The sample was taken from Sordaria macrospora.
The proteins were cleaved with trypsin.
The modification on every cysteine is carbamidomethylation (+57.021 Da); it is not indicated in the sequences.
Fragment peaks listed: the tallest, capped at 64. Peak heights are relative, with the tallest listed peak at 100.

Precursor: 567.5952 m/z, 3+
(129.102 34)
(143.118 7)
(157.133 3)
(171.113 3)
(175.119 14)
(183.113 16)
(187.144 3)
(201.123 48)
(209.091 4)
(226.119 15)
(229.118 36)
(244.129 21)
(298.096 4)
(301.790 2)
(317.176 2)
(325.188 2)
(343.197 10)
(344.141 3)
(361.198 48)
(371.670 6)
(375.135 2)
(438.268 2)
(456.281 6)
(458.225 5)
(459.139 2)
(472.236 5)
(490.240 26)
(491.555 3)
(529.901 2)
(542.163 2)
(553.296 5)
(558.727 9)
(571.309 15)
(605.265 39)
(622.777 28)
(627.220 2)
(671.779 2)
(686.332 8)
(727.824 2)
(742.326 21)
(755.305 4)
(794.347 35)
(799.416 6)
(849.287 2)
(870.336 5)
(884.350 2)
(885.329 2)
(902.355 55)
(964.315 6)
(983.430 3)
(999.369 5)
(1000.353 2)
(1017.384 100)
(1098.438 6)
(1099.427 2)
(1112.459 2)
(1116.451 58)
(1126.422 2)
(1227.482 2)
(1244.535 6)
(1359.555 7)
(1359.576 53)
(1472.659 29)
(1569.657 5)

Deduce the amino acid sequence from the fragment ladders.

For precursor m/z 567.5952 and charge 3+: neutral mass 1699.764 Da.

y series read C-terminus first; origin at water plus a proton (19.018):
y1 175.119: +156.101 = R
y2 361.198: +186.079 = W
y3 490.240: +129.042 = E
y4 605.265: +115.025 = D
y5 742.326: +137.061 = H
y6 902.355: +160.029 = C(+57.02)
y7 1017.384: +115.029 = D
y8 1116.451: +99.067 = V
y9 1244.535: +128.084 = K
y10 1359.576: +115.041 = D
y11 1472.659: +113.083 = L/I
Last y ion to whole peptide (MH+): 228.11 = a gap that may be D + L/I, or E + V, or M + P (this step gives no order)

b-ion series, N-terminus onward, starting at 1.007 (a proton):
b2 229.118: +228.111 = a gap that may be D + L/I, or E + V, or M + P (this step gives no order)
b? 799.416: +570.298 = an unassigned stretch

So far the sequence reads {228.111}LDKVDCHDEWR, with masses in place of the unread parts. Leu and Ile weigh the same, so both are written L.

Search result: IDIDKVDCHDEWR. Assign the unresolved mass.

228.111: ID, 228.111 by calculation
Whole peptide: calculated 1699.762 Da, measured 1699.764.

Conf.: 99%
Annotated peaks: 175.119 = y(1), 201.123 = a(2), 229.118 = b(2), 244.129 = internal-DK, 298.096 = internal-CH, 343.197 = internal-DKV, 361.198 = y(2), 371.670 = y(5)²⁺, 375.135 = internal-VDC, 456.281 = internal-IDKV, 458.225 = internal-DKVD, 490.240 = y(3), 491.555 = y(11)³⁺, 529.901 = y(12)³⁺, 542.163 = internal-CHDE, 558.727 = y(8)²⁺, 605.265 = y(4), 622.777 = y(9)²⁺, 671.779 = y(10)-NH3²⁺, 727.824 = y(11)-H2O²⁺, 742.326 = y(5), 794.347 = y(12)²⁺, 799.416 = b(7), 884.350 = y(6)-H2O, 885.329 = y(6)-NH3, 902.355 = y(6), 999.369 = y(7)-H2O, 1000.353 = y(7)-NH3, 1017.384 = y(7), 1098.438 = y(8)-H2O, 1099.427 = y(8)-NH3, 1116.451 = y(8), 1244.535 = y(9), 1359.576 = y(10), 1472.659 = y(11)